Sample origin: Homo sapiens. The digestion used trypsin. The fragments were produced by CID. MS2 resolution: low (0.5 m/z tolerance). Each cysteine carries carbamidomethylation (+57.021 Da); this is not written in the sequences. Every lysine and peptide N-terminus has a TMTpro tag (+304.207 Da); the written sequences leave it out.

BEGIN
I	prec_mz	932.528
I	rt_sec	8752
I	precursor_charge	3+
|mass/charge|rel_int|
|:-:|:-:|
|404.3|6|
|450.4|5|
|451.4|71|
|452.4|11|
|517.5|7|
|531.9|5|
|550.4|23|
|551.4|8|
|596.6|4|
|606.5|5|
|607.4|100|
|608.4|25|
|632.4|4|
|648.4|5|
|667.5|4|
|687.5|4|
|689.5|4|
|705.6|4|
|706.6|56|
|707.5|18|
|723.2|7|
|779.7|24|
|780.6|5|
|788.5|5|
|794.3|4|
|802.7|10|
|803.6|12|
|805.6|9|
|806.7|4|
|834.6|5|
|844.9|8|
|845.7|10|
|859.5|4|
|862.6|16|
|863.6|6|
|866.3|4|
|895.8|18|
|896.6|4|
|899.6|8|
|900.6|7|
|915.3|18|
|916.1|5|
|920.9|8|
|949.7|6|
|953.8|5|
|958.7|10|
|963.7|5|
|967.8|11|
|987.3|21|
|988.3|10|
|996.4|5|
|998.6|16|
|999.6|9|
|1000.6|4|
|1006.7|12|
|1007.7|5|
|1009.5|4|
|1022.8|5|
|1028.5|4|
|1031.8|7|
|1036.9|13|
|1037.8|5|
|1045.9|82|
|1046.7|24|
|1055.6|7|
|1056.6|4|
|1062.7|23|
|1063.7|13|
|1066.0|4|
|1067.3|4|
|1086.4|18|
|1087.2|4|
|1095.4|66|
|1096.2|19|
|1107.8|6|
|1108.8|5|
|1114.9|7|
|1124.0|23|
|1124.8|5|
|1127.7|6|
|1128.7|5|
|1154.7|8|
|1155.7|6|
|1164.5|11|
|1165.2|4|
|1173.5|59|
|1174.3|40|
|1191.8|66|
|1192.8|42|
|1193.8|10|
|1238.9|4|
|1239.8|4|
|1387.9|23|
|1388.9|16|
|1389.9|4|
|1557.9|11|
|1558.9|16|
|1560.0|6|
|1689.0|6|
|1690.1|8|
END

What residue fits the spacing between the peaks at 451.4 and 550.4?
The separation is 99.0, consistent with valine (V) at residue mass 99.1.

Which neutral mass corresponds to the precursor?
Neutral mass: 2794.562 Da; formula: (m/z − 1.00728) × 3.

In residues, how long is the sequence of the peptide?
The peptide is 22 residues long.

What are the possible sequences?
* VIMGEEVEPVGLMTGSGVVGVK, high, 99%

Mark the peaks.
404.3 [b1], 451.4 [y1], 452.4 [y1 isotope], 517.5 [b2], 550.4 [y2], 551.4 [y2 isotope], 607.4 [y3], 608.4 [y3 isotope], 648.4 [b3], 687.5 [b4-H2O], 705.6 [b4], 706.6 [y4], 707.5 [y4 isotope], 723.2 [b11²⁺], 779.7 [b12²⁺], 805.6 [y5], 806.7 [y5 isotope], 834.6 [b5], 862.6 [y6], 863.6 [y6 isotope], 895.8 [b14²⁺], 915.3 [b15-H2O²⁺], 949.7 [y7], 958.7 [b16-H2O²⁺], 963.7 [b6], 967.8 [b16²⁺], 987.3 [b17-H2O²⁺], 1006.7 [y8], 1007.7 [y8 isotope], 1045.9 [b18²⁺ or y18²⁺], 1062.7 [b7], 1063.7 [b7 isotope], 1086.4 [b19-H2O²⁺], 1095.4 [b19²⁺], 1107.8 [y9], 1108.8 [y9 isotope], 1124.0 [b20²⁺], 1164.5 [b21-H2O²⁺], 1173.5 [b21²⁺], 1191.8 [b8], 1192.8 [b8 isotope], 1238.9 [y10], 1387.9 [b10], 1388.9 [b10 isotope], 1557.9 [b12], 1689.0 [b13], 1690.1 [b13 isotope]